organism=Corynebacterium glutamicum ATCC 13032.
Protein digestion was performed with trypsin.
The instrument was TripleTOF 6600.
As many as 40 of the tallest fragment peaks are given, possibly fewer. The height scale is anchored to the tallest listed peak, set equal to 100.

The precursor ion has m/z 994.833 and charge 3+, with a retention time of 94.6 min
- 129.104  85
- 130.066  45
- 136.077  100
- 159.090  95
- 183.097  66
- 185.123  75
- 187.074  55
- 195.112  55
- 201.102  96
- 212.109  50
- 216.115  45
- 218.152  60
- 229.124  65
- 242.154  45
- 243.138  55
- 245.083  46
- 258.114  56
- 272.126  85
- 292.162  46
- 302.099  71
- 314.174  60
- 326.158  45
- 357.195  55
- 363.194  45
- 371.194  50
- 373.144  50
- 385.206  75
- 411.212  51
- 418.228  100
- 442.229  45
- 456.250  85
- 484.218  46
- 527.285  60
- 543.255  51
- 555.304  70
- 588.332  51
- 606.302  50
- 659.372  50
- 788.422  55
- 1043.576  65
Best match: YKAYGWQTIEVEAGEDVAAIEAAVAEAK, strong
Calculated mass: 2981.4658 Da; Share of listed intensity explained: 41%; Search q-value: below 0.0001
Fragment assignments:
136.08 → immonium Y
418.23 → y4
201.10 → y4-NH3²⁺
159.09 → immonium W
129.10 → y1-H2O
385.21 → internal AAIE
302.10 → internal GED
1043.58 → y11
218.15 → y2
788.42 → y8
588.33 → y6
371.19 → internal EAAV
659.37 → y7
292.16 → b2